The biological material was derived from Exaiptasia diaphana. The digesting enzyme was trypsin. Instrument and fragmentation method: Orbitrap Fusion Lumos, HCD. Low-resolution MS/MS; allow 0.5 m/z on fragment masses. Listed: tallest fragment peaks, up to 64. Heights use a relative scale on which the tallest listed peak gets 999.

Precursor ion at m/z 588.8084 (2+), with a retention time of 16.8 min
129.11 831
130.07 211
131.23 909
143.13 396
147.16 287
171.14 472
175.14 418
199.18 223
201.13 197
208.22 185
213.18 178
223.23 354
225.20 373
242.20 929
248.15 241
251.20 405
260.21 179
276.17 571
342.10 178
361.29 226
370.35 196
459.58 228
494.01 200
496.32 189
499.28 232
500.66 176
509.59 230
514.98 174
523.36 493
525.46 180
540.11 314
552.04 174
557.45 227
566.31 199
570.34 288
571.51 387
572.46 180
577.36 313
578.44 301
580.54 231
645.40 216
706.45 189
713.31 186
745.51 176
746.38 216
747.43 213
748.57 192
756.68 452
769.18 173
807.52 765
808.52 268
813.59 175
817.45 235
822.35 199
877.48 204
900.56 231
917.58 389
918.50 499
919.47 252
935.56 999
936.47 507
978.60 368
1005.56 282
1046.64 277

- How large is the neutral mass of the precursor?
  1175.602 Da, i.e. (m/z − 1.00728) × 2.

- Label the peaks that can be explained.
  {"147.16": "y1 +K", "248.15": "y2 +T", "361.29": "y3 +L", "577.36": "y5 +SE", "706.45": "y6 +E", "807.52": "y7 +T", "935.56": "y8 +Q", "242.20": "b2 +LQ", "370.35": "b3 +Q", "129.11": "y1-H2O", "225.20": "b2-NH3", "808.52": "y7 isotope", "936.47": "y8 isotope"}

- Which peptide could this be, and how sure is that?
  - LQQTESELTK [near certain]